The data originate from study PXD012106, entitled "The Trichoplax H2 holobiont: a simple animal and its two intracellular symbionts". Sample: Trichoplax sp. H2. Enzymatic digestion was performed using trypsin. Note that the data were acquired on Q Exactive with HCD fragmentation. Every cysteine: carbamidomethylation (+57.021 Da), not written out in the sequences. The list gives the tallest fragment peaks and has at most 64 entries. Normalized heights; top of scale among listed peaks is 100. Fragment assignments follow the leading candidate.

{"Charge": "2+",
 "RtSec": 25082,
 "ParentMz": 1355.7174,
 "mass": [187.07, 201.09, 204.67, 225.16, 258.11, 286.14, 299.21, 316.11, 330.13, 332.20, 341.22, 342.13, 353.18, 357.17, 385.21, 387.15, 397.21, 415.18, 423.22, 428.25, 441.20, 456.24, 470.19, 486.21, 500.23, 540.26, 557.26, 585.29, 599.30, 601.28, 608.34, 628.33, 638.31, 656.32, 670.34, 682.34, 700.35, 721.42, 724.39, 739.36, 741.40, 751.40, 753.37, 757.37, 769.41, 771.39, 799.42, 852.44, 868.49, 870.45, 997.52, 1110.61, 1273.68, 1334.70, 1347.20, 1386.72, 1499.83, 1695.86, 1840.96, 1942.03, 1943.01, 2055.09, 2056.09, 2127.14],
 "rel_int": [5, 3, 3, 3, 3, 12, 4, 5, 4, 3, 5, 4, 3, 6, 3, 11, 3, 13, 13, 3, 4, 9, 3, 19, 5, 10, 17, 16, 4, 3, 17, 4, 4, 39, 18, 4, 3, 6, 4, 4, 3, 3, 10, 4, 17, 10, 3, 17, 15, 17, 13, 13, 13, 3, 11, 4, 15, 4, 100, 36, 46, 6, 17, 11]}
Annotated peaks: y3 (423.22) | y5 (608.34) | y6 (721.42) | y7 (868.49) | y8 (997.52) | y9 (1110.61) | y10 (1273.68) | y12 (1499.83) | y15 (1840.96) | y16 (1942.03) | y17 (2055.09) | b5 (456.24) | b6 (585.29) | b7 (656.32) | b8 (769.41) | b9 (870.45) | y13-NH3++ (799.42) | b7-H2O (638.31) | b8-H2O (751.40) | b9-H2O (852.44) | b16-H2O (1695.86) | a7 (628.33) | prec-NH3++ (1347.20) | int GE (187.07) | int EA (201.09) | int VGE (286.14) | int LGK (299.21) | int GEE (316.11) | int EEA (330.13) | int PED (342.13) | int VVGE (385.21) | int GEEA (387.15) | int VGEE (415.18)
ID: AVVGEEALTPEDLLYLEFLGKFEK - firm, 99%
Modifications: none | Molecular formula: C127H196N26O39 | Calculated monoisotopic mass: 2709.4153 Da | Precursor mass error: +1.8 ppm | Intensity explained: 65% | Bonds covered: 13 of 23 | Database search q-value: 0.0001 | Precursor neutral mass: 2709.420 Da | Residues the ladder does not order: A1-E5, P10-D12, G20-K21, F22-K24